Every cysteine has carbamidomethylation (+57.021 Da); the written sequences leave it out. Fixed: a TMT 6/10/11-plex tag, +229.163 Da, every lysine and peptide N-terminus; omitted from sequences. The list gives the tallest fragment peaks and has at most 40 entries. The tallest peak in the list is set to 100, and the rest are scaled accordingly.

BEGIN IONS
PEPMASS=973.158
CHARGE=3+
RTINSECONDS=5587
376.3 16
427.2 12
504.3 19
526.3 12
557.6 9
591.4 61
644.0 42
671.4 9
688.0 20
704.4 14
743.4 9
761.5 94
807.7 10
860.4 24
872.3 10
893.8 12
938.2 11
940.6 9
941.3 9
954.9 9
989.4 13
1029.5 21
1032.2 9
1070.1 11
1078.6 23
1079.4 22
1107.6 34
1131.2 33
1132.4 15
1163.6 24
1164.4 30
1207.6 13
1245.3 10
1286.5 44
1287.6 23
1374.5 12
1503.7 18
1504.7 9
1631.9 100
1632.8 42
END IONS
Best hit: LDVNSNCVNEEQPEAEVGISQK
Certainty: 0.99
Modified residues: only the fixed ones
Monoisotopic mass: 2916.4541 Da
Intensity explained: 76%
Bonds covered: 13 of 21
Source protein: Ankyrin repeat and MYND domain-containing protein 2 (ANKMY2, Q8IV38)
Residues: 384-405
Protein's organism: Homo sapiens
Matched peaks: 376.3 is y1 | 504.3 is y2 | 591.4 is y3 | 704.4 is y4 | 761.5 is y5 | 860.4 is y6 | 989.4 is y7 | 1286.5 is y10 | 644.0 is y10(2+) | 893.8 is y14(2+) | 671.4 is b4 | 872.3 is b6 | 1374.5 is b10 | 688.0 is b10(2+) | 1503.7 is b11 | 1631.9 is b12 | 1029.5 is b16(2+) | 1107.6 is b18(2+) | 1164.4 is b19(2+) | 1207.6 is b20(2+) | 1070.1 is b17-H2O(2+) | 743.4 is y5-H2O or b11-H2O(2+) | 1287.6 is y10 M+1 | 1504.7 is b11 M+1 | 1632.8 is b12 M+1

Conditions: The biological material was derived from Homo sapiens. Experimental condition: run type: fraction series; material: hiPSC-derived pancreatic endocrine cells and adult pancreatic islets (mixed in TMT pool); extract: basic pH reversed-phase peptide fraction. Digestion: trypsin. Measured on Orbitrap Fusion (CID). MS2 resolution: low (0.5 m/z tolerance).